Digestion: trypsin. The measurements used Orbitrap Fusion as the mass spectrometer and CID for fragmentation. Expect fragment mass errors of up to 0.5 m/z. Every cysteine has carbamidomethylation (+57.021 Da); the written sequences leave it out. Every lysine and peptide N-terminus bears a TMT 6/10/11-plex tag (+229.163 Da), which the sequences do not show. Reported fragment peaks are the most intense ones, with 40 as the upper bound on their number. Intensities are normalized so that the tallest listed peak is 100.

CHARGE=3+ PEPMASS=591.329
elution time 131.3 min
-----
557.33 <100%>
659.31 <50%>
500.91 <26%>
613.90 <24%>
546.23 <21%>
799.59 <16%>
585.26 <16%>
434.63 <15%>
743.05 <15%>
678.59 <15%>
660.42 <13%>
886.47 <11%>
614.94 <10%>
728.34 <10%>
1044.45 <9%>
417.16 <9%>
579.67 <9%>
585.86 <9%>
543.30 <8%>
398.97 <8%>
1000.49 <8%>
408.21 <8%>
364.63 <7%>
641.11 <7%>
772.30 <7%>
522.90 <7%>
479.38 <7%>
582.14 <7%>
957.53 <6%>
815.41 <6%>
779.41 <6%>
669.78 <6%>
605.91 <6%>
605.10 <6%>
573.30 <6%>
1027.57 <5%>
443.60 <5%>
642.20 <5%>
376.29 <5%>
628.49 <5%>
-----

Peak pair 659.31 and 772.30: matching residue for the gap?
The separation is 112.99, consistent with leucine or isoleucine (L/I) at residue mass 113.08.

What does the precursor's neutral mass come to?
Evaluating 3 × (m/z − 1.00728) gives 1770.965 Da.

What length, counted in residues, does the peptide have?
The peptide has 13 residues.

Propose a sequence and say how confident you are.
EQQLSANIIEELR
Assignment confidence: 99%

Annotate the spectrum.
y3	417.16
y4	546.23
y5	659.31
y6	772.30
y8	957.53
y8++	479.38
y9	1044.45
y9++	522.90
y10++	579.67
b4	728.34
b5	815.41
b7	1000.49
b7++	500.91
b8++	557.33
b9++	613.90
b10++	678.59
b11++	743.05
b12++	799.59
b6-H2O++ or y7-H2O++	434.63
y7 or b6	886.47
precursor-H2O+++	585.26
y5 M+1	660.42